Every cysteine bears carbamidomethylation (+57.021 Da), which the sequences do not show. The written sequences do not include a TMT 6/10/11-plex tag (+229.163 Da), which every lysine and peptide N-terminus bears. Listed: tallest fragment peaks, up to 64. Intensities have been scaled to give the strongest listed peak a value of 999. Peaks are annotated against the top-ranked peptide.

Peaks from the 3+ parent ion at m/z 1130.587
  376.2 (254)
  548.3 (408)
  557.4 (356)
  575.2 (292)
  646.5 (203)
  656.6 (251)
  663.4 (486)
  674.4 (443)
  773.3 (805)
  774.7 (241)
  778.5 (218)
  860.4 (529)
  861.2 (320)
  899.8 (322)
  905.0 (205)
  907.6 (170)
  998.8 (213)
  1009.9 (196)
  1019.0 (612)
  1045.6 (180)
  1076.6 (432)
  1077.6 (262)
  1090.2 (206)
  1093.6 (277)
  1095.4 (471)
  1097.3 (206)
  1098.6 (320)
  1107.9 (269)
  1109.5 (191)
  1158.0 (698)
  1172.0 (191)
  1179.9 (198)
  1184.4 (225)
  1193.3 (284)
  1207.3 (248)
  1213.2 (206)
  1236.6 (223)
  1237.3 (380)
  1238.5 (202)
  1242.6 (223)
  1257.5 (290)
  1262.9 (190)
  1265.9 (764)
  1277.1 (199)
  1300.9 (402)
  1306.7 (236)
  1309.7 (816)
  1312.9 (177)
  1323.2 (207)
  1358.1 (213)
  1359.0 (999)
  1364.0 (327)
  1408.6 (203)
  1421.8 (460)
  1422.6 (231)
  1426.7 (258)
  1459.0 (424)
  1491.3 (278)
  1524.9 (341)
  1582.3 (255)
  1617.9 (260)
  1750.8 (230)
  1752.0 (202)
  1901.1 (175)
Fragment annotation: 376.2 y1 +K; 548.3 y3 +TA; 663.4 y4 +D; 778.5 y5 +D; 1076.6 y8 +AVQ; 1237.3 y20^2; 1265.9 y21^2 +G; 1359.0 y23^2 +VS; 1408.6 y24^2 +V; 1459.0 y25^2 +T; 674.4 b4; 860.4 b6 +VS; 905.0 b15^2; 1019.0 b17^2 +LN; 1158.0 b19^2 +FM; 1193.3 b20^2 +A; 1242.6 b21^2 +V; 1306.7 b22^2 +Q; 1364.0 b23^2 +D; 1421.8 b24^2 +D; 773.3 b5 or b13-18^2; 1077.6 y8 isotope
Proposed peptide: LMTVVSGPDPVNTVFLNFMAVQDDTAK plus a sodium ion in place of a proton (+21.982 Da), site not determined
Posterior probability: 0.90
Protein match: 1-phosphatidylinositol 4,5-bisphosphate phosphodiesterase beta-3 (PLCB3, Q01970)
Residues: 103-129
Measured neutral mass: 3388.739 Da

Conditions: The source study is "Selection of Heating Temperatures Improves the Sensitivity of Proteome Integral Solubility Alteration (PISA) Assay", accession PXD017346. Taxonomy: Homo sapiens. The enzyme used for digestion was trypsin. Precursors were fragmented using CID; instrument: Orbitrap Fusion. Low-resolution MS/MS; allow 0.5 m/z on fragment masses.